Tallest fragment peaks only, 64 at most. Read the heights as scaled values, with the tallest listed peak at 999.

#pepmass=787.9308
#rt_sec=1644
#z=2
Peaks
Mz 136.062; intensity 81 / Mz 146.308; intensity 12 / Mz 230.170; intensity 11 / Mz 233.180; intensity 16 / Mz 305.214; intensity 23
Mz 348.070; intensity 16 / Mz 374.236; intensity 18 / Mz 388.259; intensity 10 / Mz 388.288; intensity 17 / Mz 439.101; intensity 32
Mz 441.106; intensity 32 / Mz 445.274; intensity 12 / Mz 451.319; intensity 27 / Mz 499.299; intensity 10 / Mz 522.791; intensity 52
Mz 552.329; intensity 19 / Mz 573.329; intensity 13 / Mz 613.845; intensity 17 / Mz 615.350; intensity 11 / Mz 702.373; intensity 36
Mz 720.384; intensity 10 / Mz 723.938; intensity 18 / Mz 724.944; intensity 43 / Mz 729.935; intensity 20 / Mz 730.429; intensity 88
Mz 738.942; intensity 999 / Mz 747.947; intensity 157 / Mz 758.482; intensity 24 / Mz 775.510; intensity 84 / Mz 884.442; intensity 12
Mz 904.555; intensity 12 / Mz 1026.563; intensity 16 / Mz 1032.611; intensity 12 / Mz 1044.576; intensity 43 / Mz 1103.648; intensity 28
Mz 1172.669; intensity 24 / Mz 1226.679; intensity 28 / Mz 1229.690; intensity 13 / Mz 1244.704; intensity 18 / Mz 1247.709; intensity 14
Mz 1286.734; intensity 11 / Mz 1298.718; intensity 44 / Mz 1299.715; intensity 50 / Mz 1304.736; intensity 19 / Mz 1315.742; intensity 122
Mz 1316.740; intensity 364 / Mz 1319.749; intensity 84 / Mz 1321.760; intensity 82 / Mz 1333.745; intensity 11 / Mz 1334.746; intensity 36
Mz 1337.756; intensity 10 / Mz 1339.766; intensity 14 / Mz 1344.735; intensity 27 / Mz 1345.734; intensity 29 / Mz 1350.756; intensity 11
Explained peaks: y1 +K(+304.21) at 451.319 | y4 +PAR at 775.510 | y4^2 at 388.259 | y5 +E at 904.555 | y6 +Q at 1032.611 | y7 +A at 1103.648 | y7^2 at 552.329 | y4-17 at 758.482 | b2-98 at 445.274 | b3-98 at 573.329 | b4-98 at 702.373 | b7-98 at 1026.563 | p-98^2 at 738.942 | cleaved tag at 305.214
Match: (+304.21)-S(+79.97)AQEPARK(+304.21) [high]
Elemental formula: C52[13C]14H114N15[15N]4O22P
Theoretical neutral mass: 1573.8475 Da
Precursor mass error: -0.3 ppm
Cleavages seen: 5 of 7
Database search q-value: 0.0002
Protein: DnaJ homolog subfamily B member 1 (DNAJB1, P25685)
Location: 151-158
Taxon: Homo sapiens

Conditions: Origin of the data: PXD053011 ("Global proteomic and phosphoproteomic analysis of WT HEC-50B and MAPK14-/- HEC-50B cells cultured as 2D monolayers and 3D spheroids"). The sample originates from Homo sapiens. Sample details: strain: HEC-50B; material: cells; time: 12 days culture; extract: phosphopeptides (Fe-NTA enrichment); mixed conditions: wild type and MAPK14 knockout, 2D monolayer and 3D spheroid; fraction: 1. The protease used was trypsin. For these measurements the instrument was Orbitrap Exploris 480 and fragmentation was done by HCD.